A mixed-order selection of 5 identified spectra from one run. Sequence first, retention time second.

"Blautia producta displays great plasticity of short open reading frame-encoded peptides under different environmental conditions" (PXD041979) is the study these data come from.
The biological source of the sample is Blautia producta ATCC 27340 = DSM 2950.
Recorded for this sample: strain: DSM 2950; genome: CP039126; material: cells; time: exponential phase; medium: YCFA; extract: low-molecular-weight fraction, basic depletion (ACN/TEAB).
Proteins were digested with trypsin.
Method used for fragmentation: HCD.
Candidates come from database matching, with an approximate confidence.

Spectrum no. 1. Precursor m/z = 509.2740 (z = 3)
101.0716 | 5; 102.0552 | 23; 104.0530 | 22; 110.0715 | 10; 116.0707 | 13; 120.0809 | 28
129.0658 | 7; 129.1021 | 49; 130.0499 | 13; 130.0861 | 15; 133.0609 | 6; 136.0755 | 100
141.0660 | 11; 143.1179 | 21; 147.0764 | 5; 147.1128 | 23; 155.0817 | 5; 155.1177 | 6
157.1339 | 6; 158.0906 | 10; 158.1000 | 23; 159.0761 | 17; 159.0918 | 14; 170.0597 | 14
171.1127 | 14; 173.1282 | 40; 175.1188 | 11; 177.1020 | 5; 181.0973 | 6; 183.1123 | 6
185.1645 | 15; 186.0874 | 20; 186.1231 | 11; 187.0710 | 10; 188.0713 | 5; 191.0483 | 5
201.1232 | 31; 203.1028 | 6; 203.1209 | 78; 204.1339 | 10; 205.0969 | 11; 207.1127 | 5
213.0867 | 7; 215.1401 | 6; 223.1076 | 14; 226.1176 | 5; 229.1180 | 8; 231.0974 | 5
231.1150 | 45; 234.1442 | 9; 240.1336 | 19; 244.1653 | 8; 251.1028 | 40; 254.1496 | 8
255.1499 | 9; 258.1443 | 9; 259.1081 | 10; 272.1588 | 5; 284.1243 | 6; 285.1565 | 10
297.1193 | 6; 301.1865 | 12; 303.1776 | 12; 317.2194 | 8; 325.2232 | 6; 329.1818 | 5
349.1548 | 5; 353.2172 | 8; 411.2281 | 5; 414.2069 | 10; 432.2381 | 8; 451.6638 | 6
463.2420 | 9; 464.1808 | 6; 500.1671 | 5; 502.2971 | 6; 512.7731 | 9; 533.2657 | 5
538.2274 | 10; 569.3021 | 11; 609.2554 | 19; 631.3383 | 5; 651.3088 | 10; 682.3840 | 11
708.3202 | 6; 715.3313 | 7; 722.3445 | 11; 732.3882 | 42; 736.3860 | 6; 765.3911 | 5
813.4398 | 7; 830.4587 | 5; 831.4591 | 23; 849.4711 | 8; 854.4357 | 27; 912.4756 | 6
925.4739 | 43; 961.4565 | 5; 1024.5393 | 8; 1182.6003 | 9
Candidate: MVIGTVAGDLHDIGK
Conf.: 99%
Other candidates: none
Annotation: y1 = 147.1128; y2 = 204.1339; y3 = 317.2194; y4 = 432.2381; y5 = 569.3021; y5++ = 285.1565; y6 = 682.3840; y8 = 854.4357; y9 = 925.4739; y9++ = 463.2420; y10 = 1024.5393; y10++ = 512.7731; y12 = 1182.6003; b2 = 231.1150; y1-H2O = 129.1021; y1-NH3 = 130.0861; y2-H2O = 186.1231; a2 = 203.1209; internal GTV-H2O = 240.1336; internal IGT-H2O = 254.1496; internal GTV = 258.1443; internal IGT = 272.1588; internal GTVA = 329.1818; imm M = 104.0530; imm H = 110.0715
RT (min): 73.4

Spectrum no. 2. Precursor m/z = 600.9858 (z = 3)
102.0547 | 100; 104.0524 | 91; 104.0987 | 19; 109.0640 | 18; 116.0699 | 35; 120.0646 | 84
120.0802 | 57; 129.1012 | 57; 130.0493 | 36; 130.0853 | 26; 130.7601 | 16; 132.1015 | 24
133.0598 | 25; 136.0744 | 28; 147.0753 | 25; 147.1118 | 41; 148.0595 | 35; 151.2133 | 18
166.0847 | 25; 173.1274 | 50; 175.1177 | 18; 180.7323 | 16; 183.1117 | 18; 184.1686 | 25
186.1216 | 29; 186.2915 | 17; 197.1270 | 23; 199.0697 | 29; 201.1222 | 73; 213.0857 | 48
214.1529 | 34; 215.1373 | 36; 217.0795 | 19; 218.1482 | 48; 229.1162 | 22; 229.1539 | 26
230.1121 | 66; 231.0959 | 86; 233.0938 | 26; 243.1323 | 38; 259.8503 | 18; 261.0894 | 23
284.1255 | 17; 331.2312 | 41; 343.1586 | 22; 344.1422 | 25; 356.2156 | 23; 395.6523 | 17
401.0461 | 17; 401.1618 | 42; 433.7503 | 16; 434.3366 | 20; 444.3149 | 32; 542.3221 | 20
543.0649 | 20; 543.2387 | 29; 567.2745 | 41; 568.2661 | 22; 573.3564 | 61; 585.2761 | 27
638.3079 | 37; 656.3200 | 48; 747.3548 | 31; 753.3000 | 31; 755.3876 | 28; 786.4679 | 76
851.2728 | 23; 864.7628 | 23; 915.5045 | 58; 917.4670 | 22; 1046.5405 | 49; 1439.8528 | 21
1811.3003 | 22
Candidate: QIIDDAVMENVEILAK
Conf.: 99%
Other candidates: none
Annotation: y1 = 147.1118; y2 = 218.1482; y3 = 331.2312; y4 = 444.3149; y5 = 573.3564; y7 = 786.4679; y8 = 915.5045; y9 = 1046.5405; b6 = 656.3200; b7 = 755.3876; y1-H2O = 129.1012; y1-NH3 = 130.0853; y2-NH3 = 201.1222; b5-H2O = 567.2745; b6-H2O = 638.3079; a2 = 214.1529; internal ENV = 343.1586; internal IDD = 344.1422; internal EIL = 356.2156; internal DDAV = 401.1618; imm E = 102.0547; imm M = 104.0524
RT (min): 111.1

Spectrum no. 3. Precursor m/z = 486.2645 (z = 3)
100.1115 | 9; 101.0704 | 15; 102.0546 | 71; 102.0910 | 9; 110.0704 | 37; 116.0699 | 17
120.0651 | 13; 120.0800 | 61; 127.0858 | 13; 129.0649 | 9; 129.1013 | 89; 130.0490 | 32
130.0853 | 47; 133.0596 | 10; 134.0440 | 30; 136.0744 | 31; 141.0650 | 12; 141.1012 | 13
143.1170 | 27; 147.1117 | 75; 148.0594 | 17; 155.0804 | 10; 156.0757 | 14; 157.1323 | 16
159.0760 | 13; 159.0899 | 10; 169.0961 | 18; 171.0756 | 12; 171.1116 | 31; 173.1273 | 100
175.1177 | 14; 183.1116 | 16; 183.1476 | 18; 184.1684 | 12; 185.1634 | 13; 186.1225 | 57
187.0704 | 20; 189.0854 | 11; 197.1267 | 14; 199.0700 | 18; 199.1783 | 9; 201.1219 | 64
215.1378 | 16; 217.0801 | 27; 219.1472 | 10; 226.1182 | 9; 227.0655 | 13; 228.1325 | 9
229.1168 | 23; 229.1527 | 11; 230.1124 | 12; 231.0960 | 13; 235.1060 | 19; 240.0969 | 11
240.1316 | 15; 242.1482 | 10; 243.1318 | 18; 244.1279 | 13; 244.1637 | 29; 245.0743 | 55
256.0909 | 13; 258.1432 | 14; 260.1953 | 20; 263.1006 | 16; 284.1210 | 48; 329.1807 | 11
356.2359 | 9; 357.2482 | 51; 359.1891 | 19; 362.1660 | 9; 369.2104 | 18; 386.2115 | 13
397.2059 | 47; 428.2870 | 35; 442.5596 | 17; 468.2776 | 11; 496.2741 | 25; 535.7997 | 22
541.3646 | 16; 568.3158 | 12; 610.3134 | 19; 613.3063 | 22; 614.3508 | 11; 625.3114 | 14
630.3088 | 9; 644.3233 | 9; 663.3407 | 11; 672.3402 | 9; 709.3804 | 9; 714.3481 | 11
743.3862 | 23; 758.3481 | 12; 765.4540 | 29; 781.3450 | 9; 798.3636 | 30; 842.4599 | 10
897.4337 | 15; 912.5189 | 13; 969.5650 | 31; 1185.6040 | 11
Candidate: LGTDTGFSHIAPLK
Conf.: 99%
Other candidates: none
Annotation: y1 = 147.1117; y2 = 260.1953; y3 = 357.2482; y4 = 428.2870; y5 = 541.3646; y7 = 765.4540; y8 = 912.5189; y9 = 969.5650; y10++ = 535.7997; y11 = 1185.6040; y13++ = 672.3402; b2 = 171.1116; y1-H2O = 129.1013; y1-NH3 = 130.0853; y13-H2O++ = 663.3407; a2 = 143.1170; a3 = 244.1637; imm H = 110.0704; imm F = 120.0800
RT (min): 65.0

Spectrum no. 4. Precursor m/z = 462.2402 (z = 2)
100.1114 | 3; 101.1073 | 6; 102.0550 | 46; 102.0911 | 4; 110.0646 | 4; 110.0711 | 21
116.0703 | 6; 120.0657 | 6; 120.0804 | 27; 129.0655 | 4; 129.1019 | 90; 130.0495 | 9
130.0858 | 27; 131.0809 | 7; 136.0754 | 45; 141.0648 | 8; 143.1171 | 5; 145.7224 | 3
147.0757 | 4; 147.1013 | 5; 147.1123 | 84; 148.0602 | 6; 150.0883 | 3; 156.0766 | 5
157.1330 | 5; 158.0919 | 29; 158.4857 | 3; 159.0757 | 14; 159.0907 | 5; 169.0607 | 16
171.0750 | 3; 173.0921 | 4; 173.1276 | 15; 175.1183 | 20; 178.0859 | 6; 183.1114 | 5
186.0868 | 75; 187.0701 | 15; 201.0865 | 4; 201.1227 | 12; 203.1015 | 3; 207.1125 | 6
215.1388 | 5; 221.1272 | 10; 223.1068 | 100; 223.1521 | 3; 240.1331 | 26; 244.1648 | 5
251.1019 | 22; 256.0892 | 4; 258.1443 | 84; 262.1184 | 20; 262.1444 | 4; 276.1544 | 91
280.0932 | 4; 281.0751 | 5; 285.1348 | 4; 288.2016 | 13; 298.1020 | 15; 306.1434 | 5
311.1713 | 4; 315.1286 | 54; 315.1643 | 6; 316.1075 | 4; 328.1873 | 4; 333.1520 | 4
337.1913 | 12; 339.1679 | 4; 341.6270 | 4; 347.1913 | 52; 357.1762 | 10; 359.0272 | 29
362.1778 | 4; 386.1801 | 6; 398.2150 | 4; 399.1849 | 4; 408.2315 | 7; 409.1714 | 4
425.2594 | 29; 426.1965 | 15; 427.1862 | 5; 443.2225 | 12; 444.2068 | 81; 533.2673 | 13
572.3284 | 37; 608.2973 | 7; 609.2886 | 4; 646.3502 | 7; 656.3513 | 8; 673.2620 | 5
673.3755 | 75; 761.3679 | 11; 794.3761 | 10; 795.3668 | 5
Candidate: SYTFHLR
Conf.: 95%
Other candidates: none
Annotation: y1 = 175.1183; y2 = 288.2016; y3 = 425.2594; y4 = 572.3284; y5 = 673.3755; y5++ = 337.1913; b2 = 251.1019; y1-NH3 = 158.0919; y3-NH3 = 408.2315; y5-NH3 = 656.3513; y5-H2O++ = 328.1873; a2 = 223.1068; internal TFH = 386.1801; internal FHL = 398.2150; imm H = 110.0711; imm F = 120.0804; imm Y = 136.0754
RT (min): 42.2

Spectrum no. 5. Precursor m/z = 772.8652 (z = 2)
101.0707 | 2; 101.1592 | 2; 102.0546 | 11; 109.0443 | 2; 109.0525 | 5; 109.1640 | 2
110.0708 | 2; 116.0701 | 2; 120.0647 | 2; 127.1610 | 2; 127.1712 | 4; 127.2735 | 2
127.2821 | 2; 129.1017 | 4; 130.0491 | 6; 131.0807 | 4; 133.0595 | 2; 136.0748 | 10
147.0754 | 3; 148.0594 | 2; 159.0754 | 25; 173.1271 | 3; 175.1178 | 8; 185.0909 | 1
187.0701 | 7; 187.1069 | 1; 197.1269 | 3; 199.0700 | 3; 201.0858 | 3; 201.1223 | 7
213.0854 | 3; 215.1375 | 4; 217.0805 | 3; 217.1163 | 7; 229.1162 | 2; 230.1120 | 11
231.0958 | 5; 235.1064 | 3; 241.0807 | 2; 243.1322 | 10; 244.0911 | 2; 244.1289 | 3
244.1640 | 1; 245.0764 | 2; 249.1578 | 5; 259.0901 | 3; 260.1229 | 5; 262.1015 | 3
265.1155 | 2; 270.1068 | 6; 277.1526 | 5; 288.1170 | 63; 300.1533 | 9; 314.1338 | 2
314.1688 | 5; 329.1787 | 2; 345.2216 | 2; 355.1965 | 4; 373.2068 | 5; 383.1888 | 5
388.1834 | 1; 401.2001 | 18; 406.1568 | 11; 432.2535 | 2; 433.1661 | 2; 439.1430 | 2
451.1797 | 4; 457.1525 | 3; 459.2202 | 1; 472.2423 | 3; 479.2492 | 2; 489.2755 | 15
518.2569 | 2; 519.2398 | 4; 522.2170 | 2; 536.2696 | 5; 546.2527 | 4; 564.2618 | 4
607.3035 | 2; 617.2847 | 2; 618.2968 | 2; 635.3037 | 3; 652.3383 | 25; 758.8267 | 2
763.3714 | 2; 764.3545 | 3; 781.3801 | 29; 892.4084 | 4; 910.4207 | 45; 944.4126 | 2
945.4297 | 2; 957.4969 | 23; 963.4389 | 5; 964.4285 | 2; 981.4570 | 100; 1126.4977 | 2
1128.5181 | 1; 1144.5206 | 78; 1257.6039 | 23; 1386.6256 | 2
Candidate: TGELYAEEYGSGIR
Conf.: 99%
Other candidates: none
Annotation: y1 = 175.1178; y3 = 345.2216; y4 = 432.2535; y5 = 489.2755; y6 = 652.3383; y7 = 781.3801; y8 = 910.4207; y9 = 981.4570; y10 = 1144.5206; y11 = 1257.6039; b2 = 159.0754; b3 = 288.1170; b4 = 401.2001; b5 = 564.2618; b6 = 635.3037; y7-H2O = 763.3714; y8-H2O = 892.4084; y9-H2O = 963.4389; y9-NH3 = 964.4285; b3-H2O = 270.1068; b4-H2O = 383.1888; b5-H2O = 546.2527; b6-H2O = 617.2847; a2 = 131.0807; a3 = 260.1229; a4 = 373.2068; a5 = 536.2696; a6 = 607.3035; internal GE = 187.0701; internal AE = 201.0858; internal EL-CO = 215.1375; internal EE-CO = 231.0958; internal YA = 235.1064; internal EE-H2O = 241.0807; internal EL = 243.1322; internal LY-CO = 249.1578; internal EE = 259.0901; internal LY = 277.1526; internal GEL = 300.1533; imm E = 102.0546; imm Y = 136.0748
RT (min): 66.3